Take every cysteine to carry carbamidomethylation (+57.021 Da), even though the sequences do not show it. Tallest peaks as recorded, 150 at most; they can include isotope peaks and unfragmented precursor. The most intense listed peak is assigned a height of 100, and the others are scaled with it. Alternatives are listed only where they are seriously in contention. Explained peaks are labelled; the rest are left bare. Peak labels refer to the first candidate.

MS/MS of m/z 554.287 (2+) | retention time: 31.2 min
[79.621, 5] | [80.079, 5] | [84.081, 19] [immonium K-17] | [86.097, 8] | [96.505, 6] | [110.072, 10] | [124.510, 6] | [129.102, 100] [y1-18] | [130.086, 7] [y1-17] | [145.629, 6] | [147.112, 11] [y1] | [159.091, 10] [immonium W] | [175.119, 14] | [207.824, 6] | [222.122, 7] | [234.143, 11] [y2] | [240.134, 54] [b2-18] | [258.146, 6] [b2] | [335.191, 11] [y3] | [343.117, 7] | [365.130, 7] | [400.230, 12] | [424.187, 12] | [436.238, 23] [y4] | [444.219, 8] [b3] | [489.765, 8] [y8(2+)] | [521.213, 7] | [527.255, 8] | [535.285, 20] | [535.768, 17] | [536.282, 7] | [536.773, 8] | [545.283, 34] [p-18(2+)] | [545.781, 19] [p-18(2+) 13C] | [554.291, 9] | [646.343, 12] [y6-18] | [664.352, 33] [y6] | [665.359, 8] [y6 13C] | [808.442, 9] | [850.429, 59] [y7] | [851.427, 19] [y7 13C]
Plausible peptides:
1. EKWEVTTSK (confidence 99%)
Calculated monoisotopic mass: 1106.5608 Da
Matched intensity: 70%
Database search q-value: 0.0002
Source protein: Epimerase (BATR1942_07235, A0ABN3ZCH7)
Organism: Bacillus atrophaeus

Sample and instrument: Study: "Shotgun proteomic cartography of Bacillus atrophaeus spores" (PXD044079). Sample from Bacillus atrophaeus ATCC 9372. Conditions of this sample: strain: ATCC 9372; material: spores; extract: SDS-PAGE single band, trypsin digest. Proteolytic enzyme: trypsin. Acquired on Q Exactive HF.